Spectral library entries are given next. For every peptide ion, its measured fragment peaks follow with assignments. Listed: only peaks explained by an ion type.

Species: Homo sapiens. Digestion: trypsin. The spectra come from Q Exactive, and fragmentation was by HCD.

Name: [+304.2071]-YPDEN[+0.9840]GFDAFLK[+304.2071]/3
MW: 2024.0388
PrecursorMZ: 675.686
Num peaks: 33
102.06 6 imm(E)
120.08 100 imm(F)
136.08 5 imm(Y)
159.08 2 int. DA-CO
177.10 9 int. GF-CO
185.09 2 int. PD-CO
187.07 2 int. DA
205.10 5 int. GF
213.09 6 int. PD
227.07 2 int. DE-H2O
245.08 2 int. DE
263.10 7 int. FD
305.21 12 cleaved tag
320.12 6 int. N[+0.9840]GF
334.14 2 int. FDA
342.13 5 int. PDE
435.15 3 int. N[+0.9840]GFD
440.28 15 a_1
451.32 56 y_1
457.16 8 int. PDEN[+0.9840]
468.28 77 b_1
514.18 3 int. PDEN[+0.9840]G
564.40 34 y_2
680.36 22 b_3
711.47 10 y_3
781.41 2 a_4
782.51 3 y_4
809.40 10 b_4
897.54 2 y_5
924.43 11 b_5
963.44 3 b_6-H2O
981.45 22 b_6
1243.54 4 b_8
Chance of being right: 0.99

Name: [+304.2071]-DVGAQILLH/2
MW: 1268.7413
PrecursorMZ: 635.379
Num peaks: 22
101.07 10 imm(Q)
110.07 58 imm(H)
156.08 100 y_1
200.10 3 int. AQ
251.15 7 y_2-H2O
257.12 3 int. GAQ
269.16 17 y_2
305.21 7 cleaved tag
356.19 2 int. VGAQ
370.21 2 int. GAQI
382.24 3 y_3
420.24 19 b_1
491.31 2 a_2
519.31 10 b_2
576.33 35 b_3
619.37 7 a_4
647.37 34 b_4
747.43 11 a_5
775.43 75 b_5
860.52 6 a_6
888.51 22 b_6
1001.59 7 b_7
Chance of being right: 0.99

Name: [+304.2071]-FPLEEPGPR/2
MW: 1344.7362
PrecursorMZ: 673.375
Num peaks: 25
102.06 5 imm(E)
112.09 4 imm(R-NH3)
120.08 7 imm(F)
155.08 9 int. PG
158.09 3 y_1-NH3
175.12 9 y_1
183.15 7 int. PL-CO
211.14 6 int. PL
255.15 19 y_2-NH3
272.17 6 y_2
305.21 15 cleaved tag
312.17 12 y_3-NH3
340.19 9 int. PLE
409.22 38 y_4-NH3
424.29 20 a_1
426.25 100 y_4
452.28 35 b_1
469.23 11 int. PLEE
537.28 5 y_5-H2O
555.29 17 y_5
662.42 7 b_3
791.46 8 b_4
877.44 4 y_8-NH3
894.47 25 y_8
920.51 6 b_5
Chance of being right: 0.99

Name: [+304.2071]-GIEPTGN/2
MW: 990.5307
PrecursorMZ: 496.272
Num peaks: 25
102.06 16 imm(E)
116.03 3 y_1-NH3
141.07 3 int. TG-H2O
159.08 3 int. TG
171.11 25 int. PT-CO
173.06 52 y_2-NH3
181.10 15 int. PT-H2O
190.08 21 y_2
199.11 20 int. PT
238.12 8 int. PTG-H2O
256.13 3 int. PTG
274.10 3 y_3-NH3
291.13 8 y_3
305.21 19 cleaved tag
334.24 4 a_1
362.24 69 b_1
371.16 8 y_4-NH3
388.18 11 y_4
447.32 33 a_2
475.32 71 b_2
576.37 23 a_3
604.36 100 b_3
701.41 4 b_4
774.47 3 a_5
802.46 4 b_5
Chance of being right: 0.90